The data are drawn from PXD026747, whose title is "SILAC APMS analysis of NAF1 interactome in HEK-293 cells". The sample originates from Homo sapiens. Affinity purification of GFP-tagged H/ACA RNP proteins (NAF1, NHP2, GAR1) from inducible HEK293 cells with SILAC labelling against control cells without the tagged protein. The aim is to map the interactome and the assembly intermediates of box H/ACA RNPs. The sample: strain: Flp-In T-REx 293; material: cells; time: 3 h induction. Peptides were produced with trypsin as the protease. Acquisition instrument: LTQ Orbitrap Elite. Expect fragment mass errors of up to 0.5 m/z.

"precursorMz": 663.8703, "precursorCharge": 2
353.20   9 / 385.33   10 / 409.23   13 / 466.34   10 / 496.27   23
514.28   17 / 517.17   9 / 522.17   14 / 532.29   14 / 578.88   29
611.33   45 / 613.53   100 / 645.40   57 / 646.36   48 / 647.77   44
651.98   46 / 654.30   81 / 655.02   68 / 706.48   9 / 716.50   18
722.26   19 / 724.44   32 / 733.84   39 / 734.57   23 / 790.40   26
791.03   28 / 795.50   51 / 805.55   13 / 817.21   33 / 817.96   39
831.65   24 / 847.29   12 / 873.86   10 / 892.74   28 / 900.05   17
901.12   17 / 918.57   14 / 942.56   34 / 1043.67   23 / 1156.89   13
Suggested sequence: AVLTFALDSVER[Label:13C(6)]
ID confidence: 99%
Chemical formula: C53[13C]6H97N15O19; Monoisotopic mass: 1325.7286 Da; Share of listed intensity explained: 36%; Protein match: Exosome complex component RRP46 (EXOSC5, Q9NQT4); Residues: 179-190
Assignments: 385.33: b4 | 409.23: y3 | 496.27: y4 | 514.28: b5-H2O | 532.29: b5 | 578.88: y10++ | 611.33: y5 | 655.02: prec-H2O++ | 706.48: y6-H2O | 716.50: b7 | 724.44: y6 | 795.50: y7 | 831.65: b8 | 918.57: b9 | 942.56: y8 | 1043.67: y9